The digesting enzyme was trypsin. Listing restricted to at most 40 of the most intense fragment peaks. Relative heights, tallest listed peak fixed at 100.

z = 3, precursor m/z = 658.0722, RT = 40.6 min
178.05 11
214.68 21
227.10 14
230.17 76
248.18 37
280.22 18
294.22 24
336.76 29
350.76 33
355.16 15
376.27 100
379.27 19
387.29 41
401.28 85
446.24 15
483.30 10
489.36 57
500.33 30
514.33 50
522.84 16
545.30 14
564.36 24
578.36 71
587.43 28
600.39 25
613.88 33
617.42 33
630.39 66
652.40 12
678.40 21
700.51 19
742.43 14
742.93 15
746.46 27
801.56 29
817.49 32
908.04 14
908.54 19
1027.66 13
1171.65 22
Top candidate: (+229.16)-K(+229.16)LTPEQAEQIK(+229.16), almost certain, 99%
Molecular formula: C80[13C]12H157N18[15N]3O25
Calculated monoisotopic mass: 1971.1973 Da
Share of listed intensity explained: 69%
Backbone bonds with an ion: 9 of 10
Interpreted peaks: 376.27 y1+, 401.28 b3++, 230.17 whole tag, 578.36 b6++, 489.36 y2+, 514.33 b5++, 613.88 b7++, 617.42 y3+, 350.76 b2++, 817.49 y5+, 801.56 b3+, 587.43 b1+, 746.46 y4+, 600.39 y3-NH3+, 294.22 b1++, 1171.65 y8+, 678.40 b8++, 700.51 b2+, 742.93 b9++ 13C, 355.16 internal PEQ, 742.43 b9++, 227.10 internal PE, 1027.66 b5+, 652.40 p-NH3+++